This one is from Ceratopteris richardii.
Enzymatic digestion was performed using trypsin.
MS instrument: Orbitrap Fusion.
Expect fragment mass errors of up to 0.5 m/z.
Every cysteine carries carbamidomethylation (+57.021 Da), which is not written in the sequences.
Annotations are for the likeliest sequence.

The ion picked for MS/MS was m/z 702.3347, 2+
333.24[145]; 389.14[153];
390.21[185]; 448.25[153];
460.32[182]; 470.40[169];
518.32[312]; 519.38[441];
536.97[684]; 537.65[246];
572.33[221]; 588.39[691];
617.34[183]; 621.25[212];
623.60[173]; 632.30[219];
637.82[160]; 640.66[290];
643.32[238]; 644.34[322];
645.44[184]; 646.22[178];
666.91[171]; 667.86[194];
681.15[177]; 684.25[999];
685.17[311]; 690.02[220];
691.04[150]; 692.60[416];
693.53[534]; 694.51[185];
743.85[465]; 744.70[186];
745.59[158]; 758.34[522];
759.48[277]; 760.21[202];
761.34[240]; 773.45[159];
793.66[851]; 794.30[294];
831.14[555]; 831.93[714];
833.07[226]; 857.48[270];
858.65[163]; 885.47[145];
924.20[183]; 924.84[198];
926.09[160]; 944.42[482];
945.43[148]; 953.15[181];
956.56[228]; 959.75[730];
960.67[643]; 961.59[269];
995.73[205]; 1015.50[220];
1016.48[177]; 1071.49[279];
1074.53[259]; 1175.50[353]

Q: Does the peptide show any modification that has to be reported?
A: No, none.

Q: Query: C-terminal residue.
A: K (lysine).

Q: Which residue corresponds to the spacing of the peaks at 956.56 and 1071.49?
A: The separation is 114.93, consistent with aspartate (D) at residue mass 115.03.

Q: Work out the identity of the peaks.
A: 333.24 -> y2 | 448.25 -> y3 | 644.34 -> y5 | 758.34 -> y6 | 857.48 -> y7 | 944.42 -> y8 | 1015.50 -> y9 | 1175.50 -> y10 | 588.39 -> y10^2 | 389.14 -> b3 | 460.32 -> b4 | 760.21 -> b7 | 956.56 -> b9 | 1071.49 -> b10 | 693.53 -> precursor-H2O^2 | 759.48 -> y6+i | 858.65 -> y7+i | 945.43 -> y8+i | 1016.48 -> y9+i

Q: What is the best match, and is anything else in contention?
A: VECASVNPVDWK, probability 99%

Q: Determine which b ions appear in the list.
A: b3, b4, b7, b9 and b10.

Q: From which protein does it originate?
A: Enoyl reductase (ER) domain-containing protein (KP509_33G065300, A0A8T2QRZ3), residues 43 to 54.